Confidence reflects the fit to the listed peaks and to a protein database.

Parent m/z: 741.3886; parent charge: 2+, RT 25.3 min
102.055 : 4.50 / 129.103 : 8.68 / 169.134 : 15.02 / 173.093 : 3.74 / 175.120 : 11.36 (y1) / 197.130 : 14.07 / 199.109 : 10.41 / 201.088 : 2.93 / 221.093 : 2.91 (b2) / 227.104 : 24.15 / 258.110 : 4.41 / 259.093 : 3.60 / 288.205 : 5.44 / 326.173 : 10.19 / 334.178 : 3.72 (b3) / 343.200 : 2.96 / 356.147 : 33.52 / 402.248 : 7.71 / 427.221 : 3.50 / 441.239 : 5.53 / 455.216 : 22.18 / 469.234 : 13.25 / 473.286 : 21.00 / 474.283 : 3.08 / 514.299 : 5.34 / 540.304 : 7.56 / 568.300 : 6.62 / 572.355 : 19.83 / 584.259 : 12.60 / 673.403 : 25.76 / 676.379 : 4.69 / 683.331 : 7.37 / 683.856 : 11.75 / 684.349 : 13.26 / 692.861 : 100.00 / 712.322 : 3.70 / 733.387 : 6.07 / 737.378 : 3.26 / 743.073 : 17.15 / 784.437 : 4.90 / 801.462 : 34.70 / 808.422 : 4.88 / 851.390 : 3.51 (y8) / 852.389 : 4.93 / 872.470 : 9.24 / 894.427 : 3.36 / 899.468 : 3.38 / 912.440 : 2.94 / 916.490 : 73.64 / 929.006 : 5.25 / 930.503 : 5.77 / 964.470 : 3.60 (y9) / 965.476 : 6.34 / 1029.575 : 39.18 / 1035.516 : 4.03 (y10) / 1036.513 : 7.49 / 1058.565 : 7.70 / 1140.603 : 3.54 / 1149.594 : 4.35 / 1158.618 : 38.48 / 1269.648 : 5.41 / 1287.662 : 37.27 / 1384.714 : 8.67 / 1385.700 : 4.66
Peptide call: GYILALDQGTTSSR (prob. 0.90)
Calculated monoisotopic mass: 1480.7522 Da | Mass error: +7.1 ppm | Backbone bonds with an ion: 6 of 13 | Precursor neutral mass: 1480.763 Da

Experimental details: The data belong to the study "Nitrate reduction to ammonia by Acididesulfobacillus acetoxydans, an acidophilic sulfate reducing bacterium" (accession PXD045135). Material from Acididesulfobacillus acetoxydans was analysed. Enzymatic digestion was performed using trypsin. Spectra were acquired by HCD fragmentation; the instrument was Orbitrap Exploris 480.